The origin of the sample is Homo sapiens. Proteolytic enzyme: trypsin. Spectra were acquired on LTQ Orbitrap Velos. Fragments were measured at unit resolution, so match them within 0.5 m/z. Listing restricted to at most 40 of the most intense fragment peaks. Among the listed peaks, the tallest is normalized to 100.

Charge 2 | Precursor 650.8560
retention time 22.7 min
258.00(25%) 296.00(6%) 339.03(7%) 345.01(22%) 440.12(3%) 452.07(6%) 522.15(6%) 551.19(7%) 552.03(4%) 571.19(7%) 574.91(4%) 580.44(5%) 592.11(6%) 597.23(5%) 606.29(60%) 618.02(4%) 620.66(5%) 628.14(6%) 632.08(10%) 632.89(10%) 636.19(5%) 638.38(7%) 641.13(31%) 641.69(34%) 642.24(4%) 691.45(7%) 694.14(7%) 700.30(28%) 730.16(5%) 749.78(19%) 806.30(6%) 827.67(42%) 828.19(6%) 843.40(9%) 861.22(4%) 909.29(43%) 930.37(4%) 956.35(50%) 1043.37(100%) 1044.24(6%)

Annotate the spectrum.
258.00  y3
345.01  y4
730.16  y9
861.22  y10
571.19  b5
628.14  b6
843.40  b9
956.35  b10
1043.37  b11
606.29  b13++
641.69  prec-H2O++
1044.24  b11 isotope

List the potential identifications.
RAVLMGGSALSPAA (99%)

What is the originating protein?
Thyroglobulin (TG, P01266), residues 2409 to 2422.

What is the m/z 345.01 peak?
m/z 345.01 is identified as y4, representing the last 4 residues (SPAA), charge 1+.

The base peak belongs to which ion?
That peak, m/z 1043.37, is b11: the first 11 residues (RAVLMGGSALS), charge 1+.